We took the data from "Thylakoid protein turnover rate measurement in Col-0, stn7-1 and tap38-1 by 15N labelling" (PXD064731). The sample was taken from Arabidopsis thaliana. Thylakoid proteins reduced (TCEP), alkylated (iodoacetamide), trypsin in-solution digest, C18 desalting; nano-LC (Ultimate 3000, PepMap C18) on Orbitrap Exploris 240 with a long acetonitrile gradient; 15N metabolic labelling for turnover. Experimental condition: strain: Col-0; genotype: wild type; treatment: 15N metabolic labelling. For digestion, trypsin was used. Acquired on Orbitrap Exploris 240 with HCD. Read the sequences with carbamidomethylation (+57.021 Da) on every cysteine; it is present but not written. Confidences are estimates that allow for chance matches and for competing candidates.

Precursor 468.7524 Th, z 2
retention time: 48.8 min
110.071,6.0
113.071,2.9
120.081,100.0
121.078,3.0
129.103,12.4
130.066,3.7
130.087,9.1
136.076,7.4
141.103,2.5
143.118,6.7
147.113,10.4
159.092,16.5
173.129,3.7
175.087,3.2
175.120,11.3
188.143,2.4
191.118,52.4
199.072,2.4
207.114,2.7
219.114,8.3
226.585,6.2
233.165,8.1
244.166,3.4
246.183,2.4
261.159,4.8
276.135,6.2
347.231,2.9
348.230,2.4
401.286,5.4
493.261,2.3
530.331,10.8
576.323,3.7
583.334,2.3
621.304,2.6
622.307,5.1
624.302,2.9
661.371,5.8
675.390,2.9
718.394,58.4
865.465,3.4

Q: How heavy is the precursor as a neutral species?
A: Neutral mass = 2 × (m/z − 1.00728) = 935.490 Da.

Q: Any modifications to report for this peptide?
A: No modifications to list.

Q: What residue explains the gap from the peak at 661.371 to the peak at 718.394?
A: Gap of 57.023 observed, consistent with residue mass 57.021 for glycine (G).

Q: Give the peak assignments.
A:
y1: 175.12
y3: 401.29
y4: 530.33
y5: 661.37
y6: 718.39
y7: 865.47
b2: 219.11
b3: 276.14
a2: 191.12
F immonium: 120.08

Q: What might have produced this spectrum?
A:
1) AFGMELLR (confidence 99%)

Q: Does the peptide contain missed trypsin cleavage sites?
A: Missed cleavages: none.

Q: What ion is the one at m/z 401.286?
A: The m/z 401.286 peak is y3, meaning the last 3 residues (LLR), charge 1+.

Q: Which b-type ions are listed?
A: b2 and b3.

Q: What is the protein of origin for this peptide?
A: Probable lactoylglutathione lyase, chloroplastic (At1g67280, Q8W593), residues 239 to 246; the same sequence is also encoded elsewhere (other genes: 2).